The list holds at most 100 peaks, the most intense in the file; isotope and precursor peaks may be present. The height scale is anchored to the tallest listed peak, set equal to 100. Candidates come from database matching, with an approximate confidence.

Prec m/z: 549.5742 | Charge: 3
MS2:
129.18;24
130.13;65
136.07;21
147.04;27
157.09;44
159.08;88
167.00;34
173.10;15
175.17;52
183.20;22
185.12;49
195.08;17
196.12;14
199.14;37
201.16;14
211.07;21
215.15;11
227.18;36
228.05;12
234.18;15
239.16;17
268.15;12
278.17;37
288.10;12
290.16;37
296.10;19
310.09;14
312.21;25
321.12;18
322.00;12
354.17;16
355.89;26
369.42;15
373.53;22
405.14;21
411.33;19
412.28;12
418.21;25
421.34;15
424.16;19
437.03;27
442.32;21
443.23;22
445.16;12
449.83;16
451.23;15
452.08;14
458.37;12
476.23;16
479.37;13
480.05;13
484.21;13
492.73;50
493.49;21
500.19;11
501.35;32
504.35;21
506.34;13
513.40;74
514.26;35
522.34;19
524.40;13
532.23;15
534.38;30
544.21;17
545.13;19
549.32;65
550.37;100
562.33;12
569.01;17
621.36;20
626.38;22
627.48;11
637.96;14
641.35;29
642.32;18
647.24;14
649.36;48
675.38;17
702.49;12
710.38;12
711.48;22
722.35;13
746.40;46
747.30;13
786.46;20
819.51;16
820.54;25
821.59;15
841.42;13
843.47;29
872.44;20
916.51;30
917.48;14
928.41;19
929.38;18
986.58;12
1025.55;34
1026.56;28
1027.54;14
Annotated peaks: 157.09 = y1-18 or y2^2 | 175.17 = y1 | 183.20 = a2 | 211.07 = b2 | 312.21 = y2 | 443.23 = y3 | 513.40 = y9-98^2 or y8^2 | 524.40 = b5 | 544.21 = y4 | 562.33 = y9^2 | 621.36 = b6 | 641.35 = y5 | 675.38 = y11^2
Top hit: LPSPEPSMS(ph)PTMHR
Estimated confidence: secure
Modifications: phosphorylation on S9
Precursor mass error: +0.9 ppm
Order taken from the database: L1-P2, P4-E5, S7-S9

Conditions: The biological source of the sample is Mus musculus. Instrument for these spectra: Orbitrap Fusion Lumos. Fragment m/z values are accurate only to about 0.5.